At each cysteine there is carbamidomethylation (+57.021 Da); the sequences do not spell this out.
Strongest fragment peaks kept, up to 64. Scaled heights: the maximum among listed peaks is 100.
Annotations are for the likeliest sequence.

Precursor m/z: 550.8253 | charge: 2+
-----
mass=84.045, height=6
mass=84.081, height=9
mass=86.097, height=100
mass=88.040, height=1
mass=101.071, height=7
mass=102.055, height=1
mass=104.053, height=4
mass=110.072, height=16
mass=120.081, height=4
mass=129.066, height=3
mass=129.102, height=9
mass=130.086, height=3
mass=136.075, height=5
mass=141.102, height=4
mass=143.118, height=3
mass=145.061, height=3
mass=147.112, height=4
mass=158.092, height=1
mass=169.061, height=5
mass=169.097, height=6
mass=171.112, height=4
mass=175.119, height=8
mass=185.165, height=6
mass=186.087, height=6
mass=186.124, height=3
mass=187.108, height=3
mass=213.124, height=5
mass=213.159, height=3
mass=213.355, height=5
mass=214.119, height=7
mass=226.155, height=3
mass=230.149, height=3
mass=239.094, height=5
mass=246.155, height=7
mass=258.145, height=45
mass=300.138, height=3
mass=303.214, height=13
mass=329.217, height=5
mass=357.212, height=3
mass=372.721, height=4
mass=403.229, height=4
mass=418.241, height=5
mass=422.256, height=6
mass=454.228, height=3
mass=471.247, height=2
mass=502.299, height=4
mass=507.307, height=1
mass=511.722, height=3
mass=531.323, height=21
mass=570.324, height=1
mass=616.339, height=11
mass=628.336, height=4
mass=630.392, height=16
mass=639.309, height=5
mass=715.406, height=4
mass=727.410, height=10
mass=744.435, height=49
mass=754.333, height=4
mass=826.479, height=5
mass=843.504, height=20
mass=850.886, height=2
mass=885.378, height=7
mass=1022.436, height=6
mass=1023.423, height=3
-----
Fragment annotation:
y1: 147.112
y2: 303.214
y3: 418.241
y4: 531.323
y5: 630.392
y6: 744.435
y6^2: 372.721
y7: 843.504
y7^2: 422.256
y9^2: 507.307
b2: 145.061
b3: 258.145
b4: 357.212
b6: 570.324
y1-H2O: 129.102
y1-NH3: 130.086
y6-NH3: 727.410
y7-NH3: 826.479
b5-NH3: 454.228
a3: 230.149
a4: 329.217
int GL-CO: 143.118
int GL: 171.112
int LV-CO: 185.165
int VN-CO: 186.124
int LV: 213.159
int VN: 214.119
imm K-NH3: 84.081
imm L/I: 86.097
imm D: 88.040
Peptide call: SGLVNVLDRK 99%
Chemical formula: C47H85N15O15; Monoisotopic mass: 1099.6350 Da; Precursor error: +1.0 ppm; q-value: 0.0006; Taxon: Dreissena polymorpha; Residues the ladder does not order: none

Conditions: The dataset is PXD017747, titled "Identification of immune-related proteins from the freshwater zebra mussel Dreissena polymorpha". Organism: Dreissena polymorpha. The digest was prepared with trypsin. Acquisition instrument: Q Exactive HF.